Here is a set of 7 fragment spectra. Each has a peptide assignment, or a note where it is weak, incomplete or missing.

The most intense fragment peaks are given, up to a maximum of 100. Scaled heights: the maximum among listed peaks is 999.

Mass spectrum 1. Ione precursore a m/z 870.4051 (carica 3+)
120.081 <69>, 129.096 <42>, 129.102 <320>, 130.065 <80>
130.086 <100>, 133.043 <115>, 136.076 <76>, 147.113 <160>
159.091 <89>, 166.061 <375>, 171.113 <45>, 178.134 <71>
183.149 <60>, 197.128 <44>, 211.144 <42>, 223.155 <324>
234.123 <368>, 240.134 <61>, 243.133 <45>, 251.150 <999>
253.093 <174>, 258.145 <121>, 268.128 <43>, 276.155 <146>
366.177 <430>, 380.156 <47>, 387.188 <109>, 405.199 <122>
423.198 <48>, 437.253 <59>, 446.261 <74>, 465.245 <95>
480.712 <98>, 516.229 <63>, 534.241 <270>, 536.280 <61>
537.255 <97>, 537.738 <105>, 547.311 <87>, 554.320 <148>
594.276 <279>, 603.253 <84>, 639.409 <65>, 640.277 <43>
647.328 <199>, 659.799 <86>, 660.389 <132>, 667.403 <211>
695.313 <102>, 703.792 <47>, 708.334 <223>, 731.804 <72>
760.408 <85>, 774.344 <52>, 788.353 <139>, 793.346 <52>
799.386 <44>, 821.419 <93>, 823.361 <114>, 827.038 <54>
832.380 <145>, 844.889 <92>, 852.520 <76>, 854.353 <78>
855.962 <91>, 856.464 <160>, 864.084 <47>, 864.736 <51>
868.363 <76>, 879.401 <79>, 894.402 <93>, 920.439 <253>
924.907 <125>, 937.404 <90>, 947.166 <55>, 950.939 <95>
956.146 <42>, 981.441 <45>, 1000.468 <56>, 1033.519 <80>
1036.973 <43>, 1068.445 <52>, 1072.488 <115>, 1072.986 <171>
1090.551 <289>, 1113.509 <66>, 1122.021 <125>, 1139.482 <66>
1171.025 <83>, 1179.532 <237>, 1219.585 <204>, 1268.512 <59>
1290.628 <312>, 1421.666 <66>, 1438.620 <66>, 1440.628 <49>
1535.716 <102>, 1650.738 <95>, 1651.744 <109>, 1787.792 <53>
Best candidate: LHDVAGDLHDNMAEGLC[Carbamidomethyl]IIEEEK selected as M+1 (confident, 99%)
Annotation: 129.102 y1-H2O, 130.086 y1-NH3, 133.043 imm C(cam), 147.113 y1, 171.113 int(VA), 223.155 a2, 243.133 int(IE), 251.150 b2, 253.093 int(HD), 258.145 y2-H2O, 276.155 y2, 366.177 b3, 387.188 y3-H2O, 405.199 y3, 423.198 int(HDVA), 437.253 a4, 465.245 b4, 516.229 y4-H2O, 534.241 y4, 536.280 b5, 537.255 b10^2, 594.276 b11^2, 647.328 y5, 659.799 b12^2, 695.313 b13^2, 708.334 b7, 760.408 y6, 788.353 b15^2, 821.419 b8, 832.380 y22^3, 844.889 b16^2, 894.402 y15^2, 920.439 y7, 924.907 b17^2, 950.939 y16^2, 981.441 b18^2, 1033.519 y8, 1036.973 y18^2, 1072.488 y19^2, 1072.986 y19^2 iso1, 1090.551 y9, 1113.509 y20-NH3^2, 1122.021 y20^2, 1171.025 y21-NH3^2, 1179.532 y21^2, 1219.585 y10, 1290.628 y11, 1421.666 y12, 1535.716 y13, 1650.738 y14, 1651.744 y14 iso1, 1787.792 y15

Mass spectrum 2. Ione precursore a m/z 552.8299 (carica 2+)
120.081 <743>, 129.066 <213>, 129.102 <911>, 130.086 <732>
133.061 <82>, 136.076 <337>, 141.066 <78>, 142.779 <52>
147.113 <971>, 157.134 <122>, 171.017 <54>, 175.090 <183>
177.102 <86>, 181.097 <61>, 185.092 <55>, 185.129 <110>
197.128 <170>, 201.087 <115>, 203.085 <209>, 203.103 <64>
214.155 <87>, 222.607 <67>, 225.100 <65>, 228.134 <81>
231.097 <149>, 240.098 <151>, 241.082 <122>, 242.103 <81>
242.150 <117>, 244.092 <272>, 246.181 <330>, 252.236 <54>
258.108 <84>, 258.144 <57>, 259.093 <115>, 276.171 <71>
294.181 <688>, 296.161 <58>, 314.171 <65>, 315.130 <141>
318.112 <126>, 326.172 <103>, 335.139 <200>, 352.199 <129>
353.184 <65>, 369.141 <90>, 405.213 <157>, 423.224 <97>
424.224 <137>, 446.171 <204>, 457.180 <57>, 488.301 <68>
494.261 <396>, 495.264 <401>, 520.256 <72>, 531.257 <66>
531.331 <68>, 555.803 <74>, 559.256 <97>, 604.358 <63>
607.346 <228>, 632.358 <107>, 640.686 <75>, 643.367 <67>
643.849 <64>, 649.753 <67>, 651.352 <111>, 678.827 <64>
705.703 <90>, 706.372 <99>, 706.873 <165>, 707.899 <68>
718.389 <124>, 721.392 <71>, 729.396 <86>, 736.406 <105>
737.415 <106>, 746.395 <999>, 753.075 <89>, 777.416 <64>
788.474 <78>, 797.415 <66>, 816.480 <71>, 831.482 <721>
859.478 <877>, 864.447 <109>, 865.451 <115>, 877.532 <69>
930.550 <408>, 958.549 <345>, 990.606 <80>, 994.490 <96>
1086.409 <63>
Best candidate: [Carbamyl]-ALFRTNIVK (leaning, 80%) or other (doubtful, 20%)
Annotation: 120.081 imm F, 129.102 y1-H2O, 130.086 y1-NH3, 147.113 y1, 228.134 b2, 246.181 y2, 604.358 a5, 632.358 b5, 746.395 b6, 831.482 a7, 859.478 b7, 877.532 y7, 930.550 a8, 958.549 b8, 990.606 y8

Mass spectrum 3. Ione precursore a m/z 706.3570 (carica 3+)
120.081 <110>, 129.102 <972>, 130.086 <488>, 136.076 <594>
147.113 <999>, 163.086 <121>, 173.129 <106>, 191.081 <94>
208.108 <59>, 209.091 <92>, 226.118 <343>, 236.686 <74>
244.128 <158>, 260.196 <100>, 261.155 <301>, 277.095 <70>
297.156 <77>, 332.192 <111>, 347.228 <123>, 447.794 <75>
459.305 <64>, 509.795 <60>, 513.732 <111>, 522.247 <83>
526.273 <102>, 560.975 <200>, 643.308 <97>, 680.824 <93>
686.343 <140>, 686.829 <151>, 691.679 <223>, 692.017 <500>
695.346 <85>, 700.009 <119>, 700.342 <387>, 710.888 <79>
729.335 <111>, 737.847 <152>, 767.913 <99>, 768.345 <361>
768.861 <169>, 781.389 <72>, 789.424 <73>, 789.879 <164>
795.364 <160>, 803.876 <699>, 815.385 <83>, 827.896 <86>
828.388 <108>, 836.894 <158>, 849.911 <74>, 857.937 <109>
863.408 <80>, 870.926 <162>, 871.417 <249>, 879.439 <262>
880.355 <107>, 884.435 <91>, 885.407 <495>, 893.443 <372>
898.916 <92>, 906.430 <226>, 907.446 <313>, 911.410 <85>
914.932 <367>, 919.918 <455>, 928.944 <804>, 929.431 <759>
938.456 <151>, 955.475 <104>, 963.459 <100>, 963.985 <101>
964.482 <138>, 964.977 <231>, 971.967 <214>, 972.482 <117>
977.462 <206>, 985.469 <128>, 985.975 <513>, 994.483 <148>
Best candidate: [Carbamyl]-FMDERGTPLNRNPTIANK (tentative, 40%) or other (tentative, 60%)
Annotation: 120.081 imm F, 129.102 y1-H2O, 130.086 y1-NH3, 147.113 y1, 163.086 a1, 191.081 b1, 244.128 y2-NH3, 261.155 y2, 332.192 y3, 560.975 y15^3, 680.824 b11^2, 700.342 parent-H2O^3, 729.335 b12-NH3^2, 737.847 b12^2, 767.913 y14-NH3^2, 827.896 b14-H2O^2, 828.388 b14-NH3^2, 836.894 b14^2, 880.355 b7, 884.435 b15-H2O^2, 893.443 b15^2, 928.944 b16^2, 955.475 y17-NH3^2, 963.985 y17^2, 964.482 y17^2 iso1, 964.977 y17^2 iso2, 977.462 b17-NH3^2, 985.975 b17^2

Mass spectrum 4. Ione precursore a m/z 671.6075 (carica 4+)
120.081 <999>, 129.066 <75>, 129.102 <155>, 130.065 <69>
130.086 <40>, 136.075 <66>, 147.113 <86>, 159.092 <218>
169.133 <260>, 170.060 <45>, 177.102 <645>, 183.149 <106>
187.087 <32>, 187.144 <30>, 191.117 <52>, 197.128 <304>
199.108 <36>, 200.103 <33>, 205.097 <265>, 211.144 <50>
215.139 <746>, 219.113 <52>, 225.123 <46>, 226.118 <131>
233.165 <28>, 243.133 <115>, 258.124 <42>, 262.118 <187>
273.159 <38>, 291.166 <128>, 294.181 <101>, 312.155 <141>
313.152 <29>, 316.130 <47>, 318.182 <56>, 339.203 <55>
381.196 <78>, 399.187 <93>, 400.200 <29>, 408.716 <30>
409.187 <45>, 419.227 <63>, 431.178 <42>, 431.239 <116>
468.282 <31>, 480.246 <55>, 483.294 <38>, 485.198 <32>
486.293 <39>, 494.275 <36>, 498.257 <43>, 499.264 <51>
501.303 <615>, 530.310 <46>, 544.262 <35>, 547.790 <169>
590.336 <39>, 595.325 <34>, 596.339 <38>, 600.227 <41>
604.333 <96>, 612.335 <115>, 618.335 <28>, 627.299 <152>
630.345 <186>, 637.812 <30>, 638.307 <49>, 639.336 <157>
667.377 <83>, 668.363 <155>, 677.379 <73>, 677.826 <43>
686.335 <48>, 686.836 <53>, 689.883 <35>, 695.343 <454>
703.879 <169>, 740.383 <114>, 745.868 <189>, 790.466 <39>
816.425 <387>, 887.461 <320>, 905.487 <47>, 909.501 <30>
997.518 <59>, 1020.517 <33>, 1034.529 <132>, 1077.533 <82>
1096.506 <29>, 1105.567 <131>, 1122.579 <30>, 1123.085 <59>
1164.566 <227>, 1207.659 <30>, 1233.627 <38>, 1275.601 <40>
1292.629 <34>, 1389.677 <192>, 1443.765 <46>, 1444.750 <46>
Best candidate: EIPVDSVEIKEPIQAFAWEPIGSK selected as M+1 (confident, 99%)
Annotation: 120.081 imm F, 129.102 y1-H2O, 130.086 y1-NH3, 147.113 y1, 159.092 imm W, 215.139 a2, 225.123 b2-H2O, 243.133 b2, 273.159 y3-H2O, 291.166 y3, 312.155 int(PVD), 339.203 int(PIQ), 399.187 int(PVDS), 400.200 y7-NH3^2, 408.716 y7^2, 431.178 int(DSVE), 468.282 int(IKEP), 483.294 y5-H2O, 498.257 int(PVDSV), 501.303 y5, 612.335 y6-H2O, 627.299 int(PVDSVE), 630.345 y6, 740.383 b7, 816.425 y7, 887.461 y8, 1034.529 y9, 1105.567 y10, 1122.579 y20^2, 1123.085 y20^2 iso1, 1233.627 y11, 1443.765 y13

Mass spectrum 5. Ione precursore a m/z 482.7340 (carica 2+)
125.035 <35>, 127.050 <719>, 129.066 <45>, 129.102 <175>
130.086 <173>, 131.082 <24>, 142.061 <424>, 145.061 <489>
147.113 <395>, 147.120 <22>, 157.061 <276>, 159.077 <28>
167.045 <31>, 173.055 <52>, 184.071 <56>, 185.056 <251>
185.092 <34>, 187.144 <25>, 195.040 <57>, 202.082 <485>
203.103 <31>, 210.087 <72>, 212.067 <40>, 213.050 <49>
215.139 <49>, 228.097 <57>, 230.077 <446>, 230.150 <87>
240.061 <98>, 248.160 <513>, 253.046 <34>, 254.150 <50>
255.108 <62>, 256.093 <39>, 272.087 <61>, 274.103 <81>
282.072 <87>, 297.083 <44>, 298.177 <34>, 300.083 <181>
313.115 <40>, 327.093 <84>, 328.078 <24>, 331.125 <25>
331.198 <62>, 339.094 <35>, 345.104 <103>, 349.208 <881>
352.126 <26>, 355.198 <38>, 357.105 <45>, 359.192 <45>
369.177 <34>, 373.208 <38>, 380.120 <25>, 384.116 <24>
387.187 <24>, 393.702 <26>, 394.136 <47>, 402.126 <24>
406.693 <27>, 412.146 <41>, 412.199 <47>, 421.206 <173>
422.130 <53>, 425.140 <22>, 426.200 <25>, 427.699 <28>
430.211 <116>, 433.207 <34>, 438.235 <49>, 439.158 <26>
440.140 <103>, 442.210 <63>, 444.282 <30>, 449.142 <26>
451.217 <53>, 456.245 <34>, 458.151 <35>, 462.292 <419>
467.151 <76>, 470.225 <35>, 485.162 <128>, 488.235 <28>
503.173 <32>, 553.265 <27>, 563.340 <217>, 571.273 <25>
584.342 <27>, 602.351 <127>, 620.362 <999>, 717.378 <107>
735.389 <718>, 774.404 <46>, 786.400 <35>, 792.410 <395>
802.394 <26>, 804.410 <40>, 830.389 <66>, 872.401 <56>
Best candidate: [Carbamidomethyl]-DGDGTITTK (leaning, 70%) or D[Carbamidomethyl]GDGTITTK (doubtful, 20%)
Same sequence; the site is what is uncertain.
Annotation for the first candidate: 129.102 y1-H2O, 130.086 y1-NH3, 131.082 int(GT-CO), 145.061 a1, 147.113 y1, 159.077 int(GT), 173.055 b1, 185.092 int(TT-H2O), 187.144 int(TI-CO), 202.082 a2, 203.103 int(TT), 212.067 b2-H2O, 215.139 int(TI), 230.077 b2, 230.150 y2-H2O, 248.160 y2, 256.093 int(DGT-H2O), 274.103 int(DGT), 327.093 b3-H2O, 331.125 int(GDGT), 331.198 y3-H2O, 345.104 b3, 349.208 y3, 359.192 y7-H2O^2, 373.208 int(GTIT), 384.116 b4-H2O, 387.187 int(DGTI), 402.126 b4, 444.282 y4-H2O, 462.292 y4, 485.162 b5-H2O, 503.173 b5, 563.340 y5, 602.351 y6-H2O, 620.362 y6, 717.378 y7-H2O, 735.389 y7, 774.404 y8-H2O, 792.410 y8

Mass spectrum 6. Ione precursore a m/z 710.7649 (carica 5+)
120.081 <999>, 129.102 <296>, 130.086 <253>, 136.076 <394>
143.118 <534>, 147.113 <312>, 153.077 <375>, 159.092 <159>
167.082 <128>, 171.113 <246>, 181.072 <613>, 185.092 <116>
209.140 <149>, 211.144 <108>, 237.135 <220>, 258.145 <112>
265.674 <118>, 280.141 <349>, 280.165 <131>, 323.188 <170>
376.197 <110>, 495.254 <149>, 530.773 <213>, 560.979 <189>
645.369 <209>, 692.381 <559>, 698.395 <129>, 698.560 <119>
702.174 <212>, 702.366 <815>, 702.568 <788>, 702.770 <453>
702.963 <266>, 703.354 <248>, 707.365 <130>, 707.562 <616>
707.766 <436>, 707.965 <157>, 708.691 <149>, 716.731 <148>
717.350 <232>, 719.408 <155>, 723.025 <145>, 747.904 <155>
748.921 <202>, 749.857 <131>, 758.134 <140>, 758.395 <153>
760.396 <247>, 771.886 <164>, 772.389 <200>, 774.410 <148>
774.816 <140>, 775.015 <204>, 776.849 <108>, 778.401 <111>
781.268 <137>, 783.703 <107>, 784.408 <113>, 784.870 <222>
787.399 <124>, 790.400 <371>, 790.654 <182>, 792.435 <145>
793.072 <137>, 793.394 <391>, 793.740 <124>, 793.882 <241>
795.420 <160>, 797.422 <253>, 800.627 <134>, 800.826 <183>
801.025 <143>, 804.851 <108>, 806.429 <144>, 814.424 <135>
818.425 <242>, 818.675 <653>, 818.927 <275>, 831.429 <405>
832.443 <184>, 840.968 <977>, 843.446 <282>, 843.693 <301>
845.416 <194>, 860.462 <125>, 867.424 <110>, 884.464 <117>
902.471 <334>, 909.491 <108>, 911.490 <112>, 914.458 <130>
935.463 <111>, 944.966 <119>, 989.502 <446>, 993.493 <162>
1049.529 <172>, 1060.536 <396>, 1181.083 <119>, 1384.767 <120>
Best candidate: [Carbamyl]-HVLEGHDRGVNWAAFHPSLPLIASAADDRQVK (fairly confident, 85%) or other (doubtful, 15%)
Annotation: 120.081 imm F, 129.102 y1-H2O, 130.086 y1-NH3, 147.113 y1, 153.077 a1, 159.092 imm W, 181.072 b1, 265.674 y4^2, 280.141 b2, 323.188 y5^2, 495.254 y9^2, 530.773 y10^2, 560.979 y16^3, 645.369 y5, 692.381 y13^2, 707.365 parent-NH3^5, 723.025 b19^3, 748.921 y14^2, 760.396 y6, 784.870 b14-NH3^2, 792.435 y15^2, 793.072 b21^3, 831.429 y7, 840.968 y16^2, 884.464 y8-H2O, 902.471 y8, 909.491 y17^2, 989.502 y9, 1060.536 y10

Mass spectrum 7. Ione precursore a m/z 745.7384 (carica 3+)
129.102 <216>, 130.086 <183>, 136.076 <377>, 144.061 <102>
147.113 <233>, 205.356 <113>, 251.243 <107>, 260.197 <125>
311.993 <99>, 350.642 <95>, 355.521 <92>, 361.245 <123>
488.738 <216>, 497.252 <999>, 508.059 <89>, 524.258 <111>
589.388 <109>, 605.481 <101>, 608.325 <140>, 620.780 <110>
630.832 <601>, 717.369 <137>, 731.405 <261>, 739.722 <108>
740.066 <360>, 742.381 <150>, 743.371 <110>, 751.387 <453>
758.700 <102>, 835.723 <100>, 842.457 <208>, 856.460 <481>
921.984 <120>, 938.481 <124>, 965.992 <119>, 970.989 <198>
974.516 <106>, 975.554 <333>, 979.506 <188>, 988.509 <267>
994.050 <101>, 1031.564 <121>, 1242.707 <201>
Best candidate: no peptide assigned

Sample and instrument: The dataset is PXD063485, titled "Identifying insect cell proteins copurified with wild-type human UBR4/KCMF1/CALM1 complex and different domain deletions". This sample is of Trichoplusia ni origin. Sample conditions: strain: High Five cells; material: purified recombinant human UBR4/KCMF1/CALM1 complex with copurified insect proteins; extract: HisTrap affinity and size-exclusion purification. The enzyme used for digestion was trypsin. Precursors were fragmented using HCD; instrument: Orbitrap Exploris 480.